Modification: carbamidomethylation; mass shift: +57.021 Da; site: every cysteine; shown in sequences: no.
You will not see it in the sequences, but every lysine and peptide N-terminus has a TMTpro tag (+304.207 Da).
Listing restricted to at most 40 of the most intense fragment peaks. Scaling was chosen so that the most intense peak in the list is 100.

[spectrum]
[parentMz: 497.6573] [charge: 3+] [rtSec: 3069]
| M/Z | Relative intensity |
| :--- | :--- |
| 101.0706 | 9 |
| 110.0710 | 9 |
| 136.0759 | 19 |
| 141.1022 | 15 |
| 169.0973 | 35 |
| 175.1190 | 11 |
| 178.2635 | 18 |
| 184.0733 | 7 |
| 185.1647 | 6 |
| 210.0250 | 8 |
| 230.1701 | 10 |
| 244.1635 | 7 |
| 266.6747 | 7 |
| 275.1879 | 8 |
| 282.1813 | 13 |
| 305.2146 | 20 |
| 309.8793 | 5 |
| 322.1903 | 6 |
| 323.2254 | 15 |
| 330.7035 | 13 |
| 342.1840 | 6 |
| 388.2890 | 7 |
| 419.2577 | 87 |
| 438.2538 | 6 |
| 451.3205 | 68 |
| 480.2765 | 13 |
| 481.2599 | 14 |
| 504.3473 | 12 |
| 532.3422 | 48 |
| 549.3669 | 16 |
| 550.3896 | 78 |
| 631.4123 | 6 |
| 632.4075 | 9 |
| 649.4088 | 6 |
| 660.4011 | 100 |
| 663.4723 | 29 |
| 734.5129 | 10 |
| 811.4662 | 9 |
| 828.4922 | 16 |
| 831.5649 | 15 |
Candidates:
1. NLQPAIVK (confidence 99%)
PTMs: only the fixed ones
Monoisotopic mass: 1489.9477 Da
Error: +1.6 ppm
Share of listed intensity explained: 72%
Bond coverage: 7 of 7
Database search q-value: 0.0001
Neutral mass: 1489.950 Da
Order not fixed by the main ion series: none
Peak identities:
m/z 101.0706: Imm-Q
m/z 141.1022: internal-PA-28
m/z 169.0973: internal-PA
m/z 282.1813: internal-PAI
m/z 305.2146: intact tag
m/z 419.2577: b1
m/z 451.3205: y1
m/z 504.3473: a2
m/z 532.3422: b2
m/z 550.3896: y2
m/z 632.4075: a3
m/z 660.4011: b3
m/z 663.4723: y3
m/z 734.5129: y4
m/z 811.4662: b5-17
m/z 828.4922: b5
m/z 831.5649: y5

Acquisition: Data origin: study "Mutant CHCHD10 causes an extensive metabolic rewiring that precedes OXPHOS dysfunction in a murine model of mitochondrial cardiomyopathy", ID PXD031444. The sample under study is from Mus musculus. Recorded for this sample: material: heart. Proteins were cut into peptides with trypsin. The peptide ions were fragmented by HCD; the mass spectrometer was Orbitrap Fusion Lumos.